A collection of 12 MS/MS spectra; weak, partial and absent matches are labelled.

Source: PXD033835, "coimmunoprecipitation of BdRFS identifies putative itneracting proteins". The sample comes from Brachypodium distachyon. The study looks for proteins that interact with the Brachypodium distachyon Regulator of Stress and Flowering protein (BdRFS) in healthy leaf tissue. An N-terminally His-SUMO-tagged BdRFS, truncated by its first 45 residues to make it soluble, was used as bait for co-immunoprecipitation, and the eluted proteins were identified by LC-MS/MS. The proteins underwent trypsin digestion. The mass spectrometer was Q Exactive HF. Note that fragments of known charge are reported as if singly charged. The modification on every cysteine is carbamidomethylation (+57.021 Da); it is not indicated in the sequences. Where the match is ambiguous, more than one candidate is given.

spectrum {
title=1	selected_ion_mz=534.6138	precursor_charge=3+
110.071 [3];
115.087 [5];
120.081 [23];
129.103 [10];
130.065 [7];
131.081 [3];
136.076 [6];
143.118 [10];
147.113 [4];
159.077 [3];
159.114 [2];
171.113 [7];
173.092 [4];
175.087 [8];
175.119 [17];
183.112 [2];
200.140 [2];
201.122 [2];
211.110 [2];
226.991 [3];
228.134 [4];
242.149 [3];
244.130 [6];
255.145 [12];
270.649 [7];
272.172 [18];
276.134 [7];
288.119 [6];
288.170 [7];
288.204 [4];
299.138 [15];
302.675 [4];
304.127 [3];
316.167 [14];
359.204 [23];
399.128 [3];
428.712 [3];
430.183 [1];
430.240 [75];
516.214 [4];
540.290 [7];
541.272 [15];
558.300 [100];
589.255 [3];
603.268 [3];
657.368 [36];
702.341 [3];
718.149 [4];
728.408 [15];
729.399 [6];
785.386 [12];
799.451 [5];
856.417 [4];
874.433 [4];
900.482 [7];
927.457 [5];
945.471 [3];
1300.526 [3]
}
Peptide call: LW(ox)TGEVTAAVQASPR
Confidence: moderate
Assigned peaks:
131.081 → int(TG-CO)
143.118 → int(AV-CO)
159.077 → int(TG)
171.113 → int(AV)
173.092 → int(TA)
175.119 → y1
183.112 → int(VT-H2O)
200.140 → int(VQ-CO)
201.122 → int(VT)
228.134 → int(VQ)
242.149 → int(AAV)
244.130 → int(TAA)
255.145 → y2-NH3
270.649 → y5-H2O²⁺
272.172 → y2
276.134 → int(W(ox)T-CO)
288.119 → int(TGE)
288.170 → a2
304.127 → int(W(ox)T)
316.167 → b2
359.204 → y3
430.240 → y4
540.290 → y5-H2O
541.272 → y5-NH3
558.300 → y5
603.268 → b5
657.368 → y6
702.341 → b6
728.408 → y7
785.386 → b7-H2O
799.451 → y8
856.417 → b8-H2O
874.433 → b8
900.482 → y9
927.457 → b9-H2O
945.471 → b9

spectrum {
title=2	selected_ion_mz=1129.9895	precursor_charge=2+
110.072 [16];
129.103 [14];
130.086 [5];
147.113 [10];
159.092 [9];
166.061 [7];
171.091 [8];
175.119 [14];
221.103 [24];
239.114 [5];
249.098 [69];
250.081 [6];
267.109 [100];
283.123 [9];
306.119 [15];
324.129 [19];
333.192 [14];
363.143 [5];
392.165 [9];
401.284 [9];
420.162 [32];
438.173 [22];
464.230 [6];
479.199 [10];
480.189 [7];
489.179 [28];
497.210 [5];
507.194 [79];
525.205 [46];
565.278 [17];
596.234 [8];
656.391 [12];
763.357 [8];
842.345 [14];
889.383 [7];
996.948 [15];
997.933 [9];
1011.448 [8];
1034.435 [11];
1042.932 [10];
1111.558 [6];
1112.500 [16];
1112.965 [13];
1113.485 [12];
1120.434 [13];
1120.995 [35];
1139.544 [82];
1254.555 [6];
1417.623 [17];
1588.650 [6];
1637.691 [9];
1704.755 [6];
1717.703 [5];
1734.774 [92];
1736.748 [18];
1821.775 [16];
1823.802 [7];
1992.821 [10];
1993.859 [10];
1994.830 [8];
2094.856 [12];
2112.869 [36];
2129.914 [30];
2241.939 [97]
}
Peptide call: EHNSSPGYYD(-h2o)GRYWTMWK
Confidence: very weak
Assigned peaks:
110.072 → imm(H)
129.103 → y1-H2O
130.086 → y1-NH3
147.113 → y1
159.092 → imm(W)
239.114 → a2
249.098 → b2-H2O
267.109 → b2
333.192 → y2
363.143 → b3-H2O
464.230 → y3
565.278 → y4
889.383 → b15-H2O²⁺
996.948 → y16²⁺
1120.995 → precursor-H2O²⁺
1704.755 → y13
2094.856 → b17-H2O
2112.869 → b17
2129.914 → y17

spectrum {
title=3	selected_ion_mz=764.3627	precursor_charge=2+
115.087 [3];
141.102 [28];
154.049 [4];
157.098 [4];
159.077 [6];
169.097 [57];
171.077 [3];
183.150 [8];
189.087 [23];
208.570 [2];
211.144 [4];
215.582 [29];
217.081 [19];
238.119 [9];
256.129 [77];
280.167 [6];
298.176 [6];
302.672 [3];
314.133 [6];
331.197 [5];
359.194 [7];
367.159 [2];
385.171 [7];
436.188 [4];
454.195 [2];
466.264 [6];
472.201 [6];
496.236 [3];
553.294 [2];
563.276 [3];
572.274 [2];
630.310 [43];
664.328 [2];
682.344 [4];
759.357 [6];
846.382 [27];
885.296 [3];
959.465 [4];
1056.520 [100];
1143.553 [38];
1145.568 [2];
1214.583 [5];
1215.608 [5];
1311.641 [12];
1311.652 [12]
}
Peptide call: SEPASPISEPSS(fo)PSK
Confidence: very weak
Alternatives: SEPASPISEPS(fo)SPSK (very weak); SEPASPISEPSSPS(fo)K (very weak)
Same sequence; the site is what is uncertain.
Assigned peaks, assuming the first:
141.102 → int(PA-CO)
159.077 → int(AS)
169.097 → int(PA)
183.150 → int(PI-CO)
189.087 → a2
211.144 → int(PI)
217.081 → b2
238.119 → int(PAS-H2O)
256.129 → int(PAS)
280.167 → int(SPI-H2O)
298.176 → int(SPI)
314.133 → b3
331.197 → y3
367.159 → b4-H2O
385.171 → b4
454.195 → b5-H2O
466.264 → int(PASPI)
472.201 → b5
553.294 → int(PASPIS)
563.276 → y11-H2O²⁺
572.274 → y11²⁺
630.310 → y6
664.328 → b7-H2O
682.344 → b7
759.357 → y7
846.382 → y8
959.465 → y9
1056.520 → y10
1143.553 → y11
1214.583 → y12
1311.641 → y13

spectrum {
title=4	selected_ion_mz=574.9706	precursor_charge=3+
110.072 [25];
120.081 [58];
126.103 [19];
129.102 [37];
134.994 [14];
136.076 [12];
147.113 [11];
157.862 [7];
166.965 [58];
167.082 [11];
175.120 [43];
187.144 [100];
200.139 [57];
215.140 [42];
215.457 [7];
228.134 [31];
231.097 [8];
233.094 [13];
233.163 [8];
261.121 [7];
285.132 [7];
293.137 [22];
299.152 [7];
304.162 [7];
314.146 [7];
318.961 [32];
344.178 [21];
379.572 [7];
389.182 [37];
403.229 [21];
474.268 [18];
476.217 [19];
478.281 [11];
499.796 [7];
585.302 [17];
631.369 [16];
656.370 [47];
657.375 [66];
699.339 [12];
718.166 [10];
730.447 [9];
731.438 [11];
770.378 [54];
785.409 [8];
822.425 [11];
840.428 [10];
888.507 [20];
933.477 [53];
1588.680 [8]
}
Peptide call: NIIHFNTLANQ(-nh3)AVER
Confidence: weak
Alternatives: NIIHFNTLAN(-nh3)QAVER (very weak)
Same sequence; the site is what is uncertain.
Assigned peaks, assuming the first:
110.072 → imm(H)
120.081 → imm(F)
175.120 → y1
200.139 → a2
228.134 → b2
304.162 → y2
403.229 → y3
474.268 → y4
478.281 → b4
585.302 → y5
699.339 → y6
770.378 → y7
822.425 → b7-H2O
840.428 → b7

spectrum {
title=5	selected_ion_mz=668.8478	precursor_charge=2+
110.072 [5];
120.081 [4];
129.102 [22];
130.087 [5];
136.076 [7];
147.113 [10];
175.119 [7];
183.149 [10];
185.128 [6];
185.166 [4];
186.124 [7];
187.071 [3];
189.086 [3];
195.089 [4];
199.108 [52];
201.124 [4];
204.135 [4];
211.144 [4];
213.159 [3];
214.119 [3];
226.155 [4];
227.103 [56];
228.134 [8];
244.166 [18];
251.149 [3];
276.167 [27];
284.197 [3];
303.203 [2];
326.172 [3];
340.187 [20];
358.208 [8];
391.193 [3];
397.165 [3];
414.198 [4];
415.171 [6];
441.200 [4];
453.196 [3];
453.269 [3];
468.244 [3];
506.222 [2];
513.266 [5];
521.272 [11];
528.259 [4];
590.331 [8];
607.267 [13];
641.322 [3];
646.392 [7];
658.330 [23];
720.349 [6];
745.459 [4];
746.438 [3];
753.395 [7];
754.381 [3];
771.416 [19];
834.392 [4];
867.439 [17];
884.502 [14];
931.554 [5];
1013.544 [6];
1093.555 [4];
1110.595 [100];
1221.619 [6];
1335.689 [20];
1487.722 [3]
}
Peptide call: PEPEIIHYNPK
Confidence: very strong
Modified residues: none; Precursor error: -0.9 ppm; Bond coverage: 9 of 10
Assigned peaks:
110.072 → imm(H)
129.102 → y1-H2O
130.087 → y1-NH3
136.076 → imm(Y)
147.113 → y1
199.108 → a2
226.155 → y2-H2O
227.103 → b2
244.166 → y2
251.149 → int(IH)
340.187 → int(PEI)
358.208 → y3
415.171 → int(HYN)
453.196 → b4
453.269 → int(PEII)
521.272 → y4
528.259 → int(IHYN)
590.331 → int(PEIIH)
658.330 → y5
753.395 → int(PEIIHY)
754.381 → y6-NH3
771.416 → y6
884.502 → y7
1013.544 → y8
1110.595 → y9
1221.619 → y10-H2O

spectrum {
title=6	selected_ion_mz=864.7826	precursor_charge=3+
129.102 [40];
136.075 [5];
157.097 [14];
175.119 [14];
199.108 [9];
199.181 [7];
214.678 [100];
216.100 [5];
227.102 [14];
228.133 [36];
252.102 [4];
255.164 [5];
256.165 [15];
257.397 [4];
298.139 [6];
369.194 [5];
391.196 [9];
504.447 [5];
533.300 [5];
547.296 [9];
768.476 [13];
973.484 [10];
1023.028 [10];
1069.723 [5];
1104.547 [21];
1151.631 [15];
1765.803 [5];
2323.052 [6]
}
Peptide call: GVVQYVYNNQFQPEKHIGETLK picked at isotope +1
Confidence: strong
Modified residues: none; Bond coverage: 7 of 21
Assigned peaks:
129.102 → a2
136.075 → imm(Y)
157.097 → b2
256.165 → b3
391.196 → int(VQY)
547.296 → b5
973.484 → y16²⁺
1023.028 → b17²⁺
1104.547 → y18²⁺
1151.631 → y10

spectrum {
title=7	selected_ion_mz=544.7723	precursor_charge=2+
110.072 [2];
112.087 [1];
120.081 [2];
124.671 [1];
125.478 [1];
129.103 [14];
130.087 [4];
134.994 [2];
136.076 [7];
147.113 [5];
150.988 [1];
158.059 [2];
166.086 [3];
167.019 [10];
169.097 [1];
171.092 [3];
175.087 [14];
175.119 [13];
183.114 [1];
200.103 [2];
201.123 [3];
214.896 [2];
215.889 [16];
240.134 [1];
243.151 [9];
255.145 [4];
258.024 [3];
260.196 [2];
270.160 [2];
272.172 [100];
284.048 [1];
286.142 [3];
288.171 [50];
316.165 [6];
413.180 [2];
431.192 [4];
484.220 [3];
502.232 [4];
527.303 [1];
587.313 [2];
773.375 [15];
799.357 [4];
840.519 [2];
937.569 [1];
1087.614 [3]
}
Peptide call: W(ox)IDALSDPR
Confidence: moderate
Assigned peaks:
112.087 → imm(R-NH3)
175.087 → a1
175.119 → y1
183.114 → int(LS-H2O)
201.123 → int(LS)
255.145 → y2-NH3
272.172 → y2
288.171 → a2
316.165 → b2
413.180 → b3-H2O
431.192 → b3
484.220 → b4-H2O
502.232 → b4
587.313 → y5
773.375 → y7
799.357 → b7-H2O

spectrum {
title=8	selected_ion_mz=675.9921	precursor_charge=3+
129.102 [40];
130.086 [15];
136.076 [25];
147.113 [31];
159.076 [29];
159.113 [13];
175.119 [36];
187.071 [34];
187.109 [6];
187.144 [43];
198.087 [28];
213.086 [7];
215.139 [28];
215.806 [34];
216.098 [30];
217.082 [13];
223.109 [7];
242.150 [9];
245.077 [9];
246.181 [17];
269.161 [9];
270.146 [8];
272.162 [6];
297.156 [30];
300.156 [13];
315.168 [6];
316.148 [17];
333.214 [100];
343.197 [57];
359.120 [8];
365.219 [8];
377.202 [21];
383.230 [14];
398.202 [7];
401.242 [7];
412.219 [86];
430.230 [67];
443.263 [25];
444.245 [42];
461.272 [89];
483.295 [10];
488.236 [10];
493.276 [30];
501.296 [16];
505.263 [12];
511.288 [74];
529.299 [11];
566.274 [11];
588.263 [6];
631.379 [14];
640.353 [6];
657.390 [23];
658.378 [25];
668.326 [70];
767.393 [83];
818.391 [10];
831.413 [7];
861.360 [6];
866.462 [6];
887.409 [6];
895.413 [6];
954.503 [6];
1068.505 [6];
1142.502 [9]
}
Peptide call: DAIDTKN(deam)QADSVVYQTEK
Confidence: weak
Alternatives: DAIDTKNQ(deam)ADSVVYQTEK (weak)
Same sequence; the site is what is uncertain.
Assigned peaks, assuming the first:
129.102 → y1-H2O
130.086 → y1-NH3
136.076 → imm(Y)
147.113 → y1
159.076 → a2
187.071 → b2
272.162 → a3
300.156 → b3
377.202 → y3
488.236 → y4-NH3
505.263 → y4
668.326 → y5
767.393 → y6
866.462 → y7
887.409 → b8
1142.502 → b11-H2O

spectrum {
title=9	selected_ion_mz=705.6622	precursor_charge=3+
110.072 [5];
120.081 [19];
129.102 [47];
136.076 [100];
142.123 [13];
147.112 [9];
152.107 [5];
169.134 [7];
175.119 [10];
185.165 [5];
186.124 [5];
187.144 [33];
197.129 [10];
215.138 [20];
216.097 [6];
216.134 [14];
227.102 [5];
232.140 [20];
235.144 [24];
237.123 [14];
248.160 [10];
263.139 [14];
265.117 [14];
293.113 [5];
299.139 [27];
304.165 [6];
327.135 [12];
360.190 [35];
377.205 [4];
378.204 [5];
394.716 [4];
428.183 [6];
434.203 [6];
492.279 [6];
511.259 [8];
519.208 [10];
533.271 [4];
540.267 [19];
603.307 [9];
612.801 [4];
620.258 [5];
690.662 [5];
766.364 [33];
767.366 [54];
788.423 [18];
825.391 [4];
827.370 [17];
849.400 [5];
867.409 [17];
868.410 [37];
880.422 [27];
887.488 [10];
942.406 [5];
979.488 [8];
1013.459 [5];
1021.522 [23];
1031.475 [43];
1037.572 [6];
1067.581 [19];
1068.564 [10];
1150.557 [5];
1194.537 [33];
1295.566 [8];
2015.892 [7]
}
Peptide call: VGFVFREHNSS(fo)PGYYDGR
Confidence: very weak
Alternatives: VGFVFREHNS(fo)SPGYYDGR (very weak)
Same sequence; the site is what is uncertain.
Assigned peaks, assuming the first:
110.072 → imm(H)
120.081 → imm(F)
129.102 → a2
136.076 → imm(Y)
175.119 → y1
232.140 → y2
304.165 → b3
827.370 → y7
2015.892 → y17

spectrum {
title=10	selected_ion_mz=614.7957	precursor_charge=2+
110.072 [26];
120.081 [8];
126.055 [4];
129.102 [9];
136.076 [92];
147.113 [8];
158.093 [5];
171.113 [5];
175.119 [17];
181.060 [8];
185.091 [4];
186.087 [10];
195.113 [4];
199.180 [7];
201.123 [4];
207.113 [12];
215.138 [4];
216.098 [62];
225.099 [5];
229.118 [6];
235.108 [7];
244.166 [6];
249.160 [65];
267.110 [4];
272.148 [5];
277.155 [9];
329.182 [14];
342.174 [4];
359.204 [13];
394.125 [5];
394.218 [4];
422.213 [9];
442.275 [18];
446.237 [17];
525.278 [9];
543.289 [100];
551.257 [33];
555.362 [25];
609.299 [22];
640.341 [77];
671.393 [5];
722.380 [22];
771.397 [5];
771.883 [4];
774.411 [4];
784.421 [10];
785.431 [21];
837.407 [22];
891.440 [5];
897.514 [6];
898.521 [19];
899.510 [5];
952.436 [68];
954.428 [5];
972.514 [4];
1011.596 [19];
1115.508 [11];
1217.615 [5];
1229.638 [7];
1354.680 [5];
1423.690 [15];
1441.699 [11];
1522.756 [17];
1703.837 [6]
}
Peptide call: LYDDLTT(fo)GFR
Confidence: weak
Alternatives: LYDDLT(fo)TGFR (weak)
Same sequence; the site is what is uncertain.
Assigned peaks, assuming the first:
120.081 → imm(F)
136.076 → imm(Y)
158.093 → y1-NH3
175.119 → y1
249.160 → a2
277.155 → b2
394.125 → int(YDD)
609.299 → y5
722.380 → y6
837.407 → y7
952.436 → y8
1115.508 → y9

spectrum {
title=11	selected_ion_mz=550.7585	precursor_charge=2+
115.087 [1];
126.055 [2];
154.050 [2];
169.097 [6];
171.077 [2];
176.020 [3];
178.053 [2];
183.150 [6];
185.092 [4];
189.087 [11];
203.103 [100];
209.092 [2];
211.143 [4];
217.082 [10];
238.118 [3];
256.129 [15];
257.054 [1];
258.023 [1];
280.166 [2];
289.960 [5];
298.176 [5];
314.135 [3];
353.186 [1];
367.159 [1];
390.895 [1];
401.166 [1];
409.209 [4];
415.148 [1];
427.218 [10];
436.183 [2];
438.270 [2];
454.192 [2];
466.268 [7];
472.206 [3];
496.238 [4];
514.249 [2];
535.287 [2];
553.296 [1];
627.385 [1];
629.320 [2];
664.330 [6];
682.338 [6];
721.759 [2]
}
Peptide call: SEPASPISEPS
Confidence: very strong
Modified residues: none; Precursor error: -0.8 ppm; Bond coverage: 5 of 10
Assigned peaks:
169.097 → int(PA)
183.150 → int(PI-CO)
185.092 → y2-H2O
189.087 → a2
203.103 → y2
211.143 → int(PI)
217.082 → b2
238.118 → int(PAS-H2O)
256.129 → int(PAS)
280.166 → int(SPI-H2O)
298.176 → int(SPI)
314.135 → b3
367.159 → b4-H2O
401.166 → y4-H2O
427.218 → int(PISE)
454.192 → b5-H2O
466.268 → int(PASPI)
472.206 → b5
514.249 → y5-H2O
553.296 → int(PASPIS)
629.320 → y6
664.330 → b7-H2O
682.338 → b7

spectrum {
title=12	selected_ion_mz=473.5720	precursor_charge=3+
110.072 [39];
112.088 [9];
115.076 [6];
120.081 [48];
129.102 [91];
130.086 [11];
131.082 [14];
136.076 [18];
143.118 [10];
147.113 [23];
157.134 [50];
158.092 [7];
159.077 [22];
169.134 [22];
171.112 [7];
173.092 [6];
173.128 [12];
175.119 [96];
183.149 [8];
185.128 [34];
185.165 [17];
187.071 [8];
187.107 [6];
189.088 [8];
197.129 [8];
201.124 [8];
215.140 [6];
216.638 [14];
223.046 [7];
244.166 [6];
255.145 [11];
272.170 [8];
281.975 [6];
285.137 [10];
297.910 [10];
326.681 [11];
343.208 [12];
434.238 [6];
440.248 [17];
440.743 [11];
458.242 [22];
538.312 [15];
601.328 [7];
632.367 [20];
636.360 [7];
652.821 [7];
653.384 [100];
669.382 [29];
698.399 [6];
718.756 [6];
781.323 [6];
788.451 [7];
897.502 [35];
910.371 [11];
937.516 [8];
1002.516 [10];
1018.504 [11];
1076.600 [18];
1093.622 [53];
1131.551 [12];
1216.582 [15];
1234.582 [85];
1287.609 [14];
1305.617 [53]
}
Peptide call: not identified